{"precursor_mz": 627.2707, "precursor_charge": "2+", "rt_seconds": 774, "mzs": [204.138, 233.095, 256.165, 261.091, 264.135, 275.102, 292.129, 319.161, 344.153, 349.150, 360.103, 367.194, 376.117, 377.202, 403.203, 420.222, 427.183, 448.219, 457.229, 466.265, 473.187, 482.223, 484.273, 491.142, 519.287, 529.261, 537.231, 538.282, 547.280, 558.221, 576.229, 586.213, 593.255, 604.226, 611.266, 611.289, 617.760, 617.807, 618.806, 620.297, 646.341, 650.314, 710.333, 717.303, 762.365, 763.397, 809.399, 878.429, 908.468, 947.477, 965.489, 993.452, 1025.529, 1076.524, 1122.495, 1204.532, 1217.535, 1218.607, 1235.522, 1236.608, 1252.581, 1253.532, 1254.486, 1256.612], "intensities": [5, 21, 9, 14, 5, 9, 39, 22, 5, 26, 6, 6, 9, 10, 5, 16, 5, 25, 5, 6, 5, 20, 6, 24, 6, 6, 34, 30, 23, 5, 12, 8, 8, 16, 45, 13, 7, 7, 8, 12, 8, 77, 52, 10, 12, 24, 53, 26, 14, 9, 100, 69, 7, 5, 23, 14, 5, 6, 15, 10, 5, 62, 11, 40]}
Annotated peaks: 233.095 a2 | 261.091 b2 | 360.103 internal EDD | 376.117 b3 | 377.202 y3 | 457.229 internal DDII | 473.187 internal EDDI | 491.142 b4 | 537.231 y4 | 576.229 a5 | 586.213 b5-H2O | 604.226 b5 | 650.314 y5 | 717.303 b6 | 763.397 y6 | 878.429 y7 | 993.452 y8 | 1122.495 y9 | 1253.532 precursor
Likeliest peptide: MEDDIIC(cam)TEK
Match confidence: very high, 99%
Competing matches: none close
Bond coverage: 7 of 9
Source protein: PUR-alpha/beta/gamma DNA/RNA-binding (Amuc_2038, B2UP77)
Location: 1-10
Protein's organism: Akkermansia muciniphila

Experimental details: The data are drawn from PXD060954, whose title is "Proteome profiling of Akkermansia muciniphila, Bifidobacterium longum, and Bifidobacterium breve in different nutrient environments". The sample comes from Akkermansia muciniphila ATCC BAA-835. Sample details: strain: ATCC BAA-835; treatment: monoculture; medium: BHI base medium; material: cell pellet; time: 24 h. For digestion, trypsin was used. Instrument: timsTOF Pro.